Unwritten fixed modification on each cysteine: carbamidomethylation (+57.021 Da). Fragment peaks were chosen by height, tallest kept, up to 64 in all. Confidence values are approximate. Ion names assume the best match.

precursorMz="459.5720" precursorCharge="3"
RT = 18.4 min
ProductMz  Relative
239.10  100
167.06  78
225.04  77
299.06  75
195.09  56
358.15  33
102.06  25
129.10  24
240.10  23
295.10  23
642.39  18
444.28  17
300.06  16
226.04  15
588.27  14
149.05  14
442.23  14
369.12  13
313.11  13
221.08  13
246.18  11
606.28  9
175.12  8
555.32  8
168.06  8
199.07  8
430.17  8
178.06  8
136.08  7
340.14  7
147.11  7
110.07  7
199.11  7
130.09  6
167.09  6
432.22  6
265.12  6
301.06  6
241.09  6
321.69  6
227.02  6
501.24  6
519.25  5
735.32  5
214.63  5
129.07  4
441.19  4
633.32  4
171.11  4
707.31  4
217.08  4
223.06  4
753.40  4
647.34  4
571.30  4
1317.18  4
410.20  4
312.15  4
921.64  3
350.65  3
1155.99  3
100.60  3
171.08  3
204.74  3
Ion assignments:
ion	m/z
y1 +K	147.11
y2 +V	246.18
y4 +PT	444.28
y6 +PT	642.39
y6++	321.69
b4	432.22
b5 +S	519.25
b6 +S	606.28
b7 +E	735.32
y1-H2O	129.10
y1-NH3	130.09
y7-H2O	753.40
b5-H2O	501.24
b6-H2O	588.27
Imm-E	102.06
Shortlist:
- RSSTSSEPTPTVK (highly likely)
Mods: none
Calculated mass: 1375.6943 Da
Matched intensity: 18%
Cleavages seen: 7 of 12
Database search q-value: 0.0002
Source protein: Cytospin-A (SPECC1L, Q69YQ0)
Position in protein: 830-842
Precursor neutral mass: 1375.694 Da
Order not fixed by the main ion series: R1-T4, P8-T9, P10-T11

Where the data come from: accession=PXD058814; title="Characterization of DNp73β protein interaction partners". This one is from Homo sapiens. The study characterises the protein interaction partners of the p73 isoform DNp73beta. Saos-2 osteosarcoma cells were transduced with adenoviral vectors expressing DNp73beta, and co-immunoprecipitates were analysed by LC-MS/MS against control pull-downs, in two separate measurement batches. Sample details: strain: Saos-2; material: cells; extract: co-immunoprecipitate. Proteolytic enzyme: trypsin. Mass spectrometer Q Exactive HF, fragmentation HCD.